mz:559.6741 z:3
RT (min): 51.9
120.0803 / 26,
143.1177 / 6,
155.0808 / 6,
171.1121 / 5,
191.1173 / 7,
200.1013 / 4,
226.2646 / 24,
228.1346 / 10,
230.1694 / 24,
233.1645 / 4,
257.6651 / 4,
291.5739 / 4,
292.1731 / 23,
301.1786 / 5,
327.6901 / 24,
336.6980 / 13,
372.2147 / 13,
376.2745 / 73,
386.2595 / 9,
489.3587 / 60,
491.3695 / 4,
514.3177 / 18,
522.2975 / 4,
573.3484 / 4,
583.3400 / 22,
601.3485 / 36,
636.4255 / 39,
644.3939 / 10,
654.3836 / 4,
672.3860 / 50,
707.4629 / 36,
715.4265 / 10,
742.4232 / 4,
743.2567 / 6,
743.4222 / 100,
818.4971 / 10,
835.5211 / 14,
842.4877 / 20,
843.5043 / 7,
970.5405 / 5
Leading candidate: (+229.16)-GVQSAAVQAFLK(+229.16)
Estimated confidence: 0.99
Mods: a TMT 6/10/11-plex tag on the N-terminus and a TMT 6/10/11-plex tag on K12
Precursor error: -1.3 ppm
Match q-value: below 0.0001
Interpreted peaks:
ion	m/z
imm F	120.0803
internal-AV-CO	143.1177
internal-AV	171.1121
internal-QA	200.1013
internal-VQ	228.1346
whole tag	230.1694
y1	376.2745
b2	386.2595
y2	489.3587
b3	514.3177
y9-H2O²⁺	573.3484
b4-H2O	583.3400
b4	601.3485
y3	636.4255
a5	644.3939
b5	672.3860
y4	707.4629
a6	715.4265
b6	743.4222
y5-NH3	818.4971
y5	835.5211
b7	842.4877
b8	970.5405

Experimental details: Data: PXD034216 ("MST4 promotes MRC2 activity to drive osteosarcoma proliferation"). The sample was taken from Homo sapiens. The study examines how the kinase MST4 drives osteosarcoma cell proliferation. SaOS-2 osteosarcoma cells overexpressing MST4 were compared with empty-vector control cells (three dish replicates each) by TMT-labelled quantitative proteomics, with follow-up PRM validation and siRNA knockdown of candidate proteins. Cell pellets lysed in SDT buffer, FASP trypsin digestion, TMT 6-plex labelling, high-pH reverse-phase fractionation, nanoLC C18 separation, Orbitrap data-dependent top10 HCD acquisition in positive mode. Experimental condition: strain: SaOS-2; material: osteosarcoma cells; tmt mix: MST4 overexpression and empty vector control, three replicates each. The proteins underwent trypsin digestion. Instrument = Orbitrap Fusion; fragmentation = HCD.